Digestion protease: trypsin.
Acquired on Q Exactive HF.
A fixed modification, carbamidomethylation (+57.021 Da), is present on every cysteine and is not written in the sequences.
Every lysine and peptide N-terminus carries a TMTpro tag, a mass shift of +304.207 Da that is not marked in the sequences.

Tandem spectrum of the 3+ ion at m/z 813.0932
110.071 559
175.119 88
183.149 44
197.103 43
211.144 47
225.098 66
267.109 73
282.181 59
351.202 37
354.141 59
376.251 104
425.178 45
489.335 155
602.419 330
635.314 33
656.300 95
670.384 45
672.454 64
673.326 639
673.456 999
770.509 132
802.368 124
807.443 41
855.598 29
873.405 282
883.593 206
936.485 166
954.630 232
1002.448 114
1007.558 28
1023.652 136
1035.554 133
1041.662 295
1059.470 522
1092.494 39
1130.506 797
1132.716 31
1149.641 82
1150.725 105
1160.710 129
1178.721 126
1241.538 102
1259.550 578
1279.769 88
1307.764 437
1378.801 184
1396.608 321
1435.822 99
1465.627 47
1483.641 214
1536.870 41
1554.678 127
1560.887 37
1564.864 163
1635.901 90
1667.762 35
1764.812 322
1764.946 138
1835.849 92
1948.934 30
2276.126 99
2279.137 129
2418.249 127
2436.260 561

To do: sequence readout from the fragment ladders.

Precursor m/z 813.0932, charge 3+, neutral mass 2436.258 Da.

For the y series, read from the C-terminus and start from water plus a proton (19.018):
y1 175.119: +156.101 = R
y ion 673.326: +498.207 = an open gap
y ion 802.368: +129.042 = E
y ion 873.405: +71.037 = A
y ion 1002.448: +129.043 = E
y ion 1059.470: +57.022 = G
y ion 1130.506: +71.036 = A
y ion 1259.550: +129.044 = E
y ion 1396.608: +137.058 = H
y ion 1483.641: +87.033 = S
y ion 1554.678: +71.037 = A
y ion 1667.762: +113.084 = L/I
y ion 1764.812: +97.050 = P
y ion 1835.849: +71.037 = A
y ion 1948.934: +113.085 = L/I
Between the last y ion and the whole peptide (MH+): 488.33 = a gap that may be A + L/I, after taking off the terminal +304.21 (this step gives no order)

b ladder (N-terminus first), start = proton (1.007):
b1 376.251: +375.244 = A with the terminal +304.21
b2 489.335: +113.084 = L/I
b3 602.419: +113.084 = L/I
b4 673.456: +71.037 = A
b5 770.509: +97.053 = P
b6 883.593: +113.084 = L/I
b7 954.630: +71.037 = A
b8 1041.662: +87.032 = S
b9 1178.721: +137.059 = H
b10 1307.764: +129.043 = E
b11 1378.801: +71.037 = A
b12 1435.822: +57.021 = G
b13 1564.864: +129.042 = E
b14 1635.901: +71.037 = A
b15 1764.946: +129.045 = E

These singly charged ions give only part of the sequence: ALLAPLASHEAGEAE(498.207 Da)R. Each L may be isoleucine.

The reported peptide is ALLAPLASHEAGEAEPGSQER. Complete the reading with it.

Gap 498.207 -> PGSQE (498.207)
Calculated mass 2436.257 Da; observed 2436.258 Da.

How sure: 99%
Identified fragments: 175.119 (y1); 673.326 (y6); 802.368 (y7); 873.405 (y8); 1002.448 (y9); 1059.470 (y10); 1130.506 (y11); 1259.550 (y12); 1396.608 (y13); 1483.641 (y14); 1554.678 (y15); 1667.762 (y16); 1764.812 (y17); 1835.849 (y18); 1948.934 (y19); 376.251 (b1); 489.335 (b2); 602.419 (b3); 673.456 (b4); 770.509 (b5); 883.593 (b6); 954.630 (b7); 1041.662 (b8); 1178.721 (b9); 1307.764 (b10); 1378.801 (b11); 1435.822 (b12); 1564.864 (b13); 1635.901 (b14); 1764.946 (b15); 656.300 (y6-17); 1241.538 (y12-18); 1465.627 (y14-18); 1023.652 (b8-18); 1160.710 (b9-18); 855.598 (a6); 1150.725 (a9); 1279.769 (a10); 1536.870 (a13); 183.149 (PL-28 internal); 197.103 (SH-28 internal); 211.144 (PL internal); 225.098 (SH internal); 267.109 (HE internal); 282.181 (LAP internal); 354.141 (SHE internal); 425.178 (ASHE internal); 635.314 (PLASHE internal); 110.071 (immonium H)